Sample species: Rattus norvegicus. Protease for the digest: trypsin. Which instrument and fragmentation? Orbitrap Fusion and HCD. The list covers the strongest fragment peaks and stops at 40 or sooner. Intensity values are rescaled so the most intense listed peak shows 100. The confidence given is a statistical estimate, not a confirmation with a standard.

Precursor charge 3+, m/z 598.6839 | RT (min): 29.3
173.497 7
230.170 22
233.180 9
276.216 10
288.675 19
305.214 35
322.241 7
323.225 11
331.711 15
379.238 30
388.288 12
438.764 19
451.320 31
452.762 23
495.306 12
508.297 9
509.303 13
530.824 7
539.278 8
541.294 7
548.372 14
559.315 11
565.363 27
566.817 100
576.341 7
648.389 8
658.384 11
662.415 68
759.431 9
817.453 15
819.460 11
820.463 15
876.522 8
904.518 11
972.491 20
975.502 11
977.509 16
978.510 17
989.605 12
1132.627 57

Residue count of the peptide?
Residues: 10.

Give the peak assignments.
451.32  y1 +K[+304.2071]
565.36  y2 +N
662.42  y3 +P
331.71  y3(2+)
576.34  b2 +[+304.2071]-RD
288.68  b2(2+)
904.52  b5 +VTQ
452.76  b5(2+)
509.30  b6(2+) +L
1132.63  b7 +D
566.82  b7(2+)
559.32  b2-17
658.38  b3-17
759.43  b4-17
876.52  a5
305.21  cleaved tag

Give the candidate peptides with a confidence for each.
* [+304.2071]-RDVTQLDPNK[+304.2071]	very strong

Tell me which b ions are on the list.
b2, b5, b6 and b7.

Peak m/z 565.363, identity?
m/z 565.363 is due to y2, that is, the last 2 residues (NK), charge 1+.

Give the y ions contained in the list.
y1, y2 and y3.